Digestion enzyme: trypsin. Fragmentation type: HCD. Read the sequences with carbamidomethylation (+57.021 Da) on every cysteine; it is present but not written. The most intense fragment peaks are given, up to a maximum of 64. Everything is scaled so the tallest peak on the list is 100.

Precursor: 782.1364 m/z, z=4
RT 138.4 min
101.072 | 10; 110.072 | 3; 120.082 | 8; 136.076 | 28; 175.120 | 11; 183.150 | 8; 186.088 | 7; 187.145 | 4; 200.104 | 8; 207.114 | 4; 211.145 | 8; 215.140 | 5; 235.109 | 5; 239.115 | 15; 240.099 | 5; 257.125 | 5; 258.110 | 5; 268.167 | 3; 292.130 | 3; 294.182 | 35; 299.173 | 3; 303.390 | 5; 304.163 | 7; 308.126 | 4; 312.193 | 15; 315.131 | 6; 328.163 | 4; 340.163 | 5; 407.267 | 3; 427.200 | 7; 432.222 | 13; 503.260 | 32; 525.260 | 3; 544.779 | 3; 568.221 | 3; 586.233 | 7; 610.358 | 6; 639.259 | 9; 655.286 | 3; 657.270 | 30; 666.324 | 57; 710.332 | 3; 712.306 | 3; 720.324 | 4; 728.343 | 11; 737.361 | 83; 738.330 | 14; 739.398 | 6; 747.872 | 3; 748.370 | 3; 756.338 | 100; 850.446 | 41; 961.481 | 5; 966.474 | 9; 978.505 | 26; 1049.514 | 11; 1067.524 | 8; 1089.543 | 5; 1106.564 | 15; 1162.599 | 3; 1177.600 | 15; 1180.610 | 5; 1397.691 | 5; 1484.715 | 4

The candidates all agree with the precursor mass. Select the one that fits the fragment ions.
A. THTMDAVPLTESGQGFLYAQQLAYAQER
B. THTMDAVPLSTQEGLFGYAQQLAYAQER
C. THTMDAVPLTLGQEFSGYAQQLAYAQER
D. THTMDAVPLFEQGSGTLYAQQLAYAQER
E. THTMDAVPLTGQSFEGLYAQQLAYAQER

Select C (THTMDAVPLTLGQEFSGYAQQLAYAQER). b and y ions matched in the spectrum: 18 for A, 18 for B, 22 for C, 17 for D and 18 for E.

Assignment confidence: near certain, 99%
Matched peaks: 101.072 [imm Q], 110.072 [imm H], 120.082 [imm F], 136.076 [imm Y], 175.120 [y1], 183.150 [int(PL-CO)], 186.088 [int(GQ)], 187.145 [int(LT-CO)], 200.104 [int(AQ)], 207.114 [int(FS-CO)], 211.145 [int(PL)], 215.140 [int(LT)], 235.109 [int(FS)], 239.115 [b2], 240.099 [int(QE-H2O)], 257.125 [int(QQ)], 258.110 [int(QE)], 268.167 [int(AVP)], 292.130 [int(FSG)], 294.182 [int(PLT-H2O)], 299.173 [int(LGQ)], 304.163 [y2], 308.126 [int(SGY)], 312.193 [int(PLT)], 315.131 [int(GQE)], 328.163 [int(AQQ)], 340.163 [b3], 427.200 [b8(2+)], 432.222 [y3], 503.260 [y4], 525.260 [b10-H2O(2+)], 544.779 [y9-H2O(2+)], 568.221 [b5-H2O], 586.233 [b5], 610.358 [int(PLTLGQ)], 639.259 [b6-H2O], 657.270 [b6], 666.324 [y5], 728.343 [a7], 737.361 [y6], 738.330 [b7-H2O], 747.872 [b14(2+)], 748.370 [b14(2+) iso1], 756.338 [b7], 850.446 [y7], 961.481 [y8-NH3], 966.474 [b9], 978.505 [y8], 1049.514 [b10-H2O], 1067.524 [b10], 1089.543 [y9-NH3], 1106.564 [y9], 1162.599 [b11-H2O], 1177.600 [y10], 1180.610 [b11], 1397.691 [y12], 1484.715 [y13]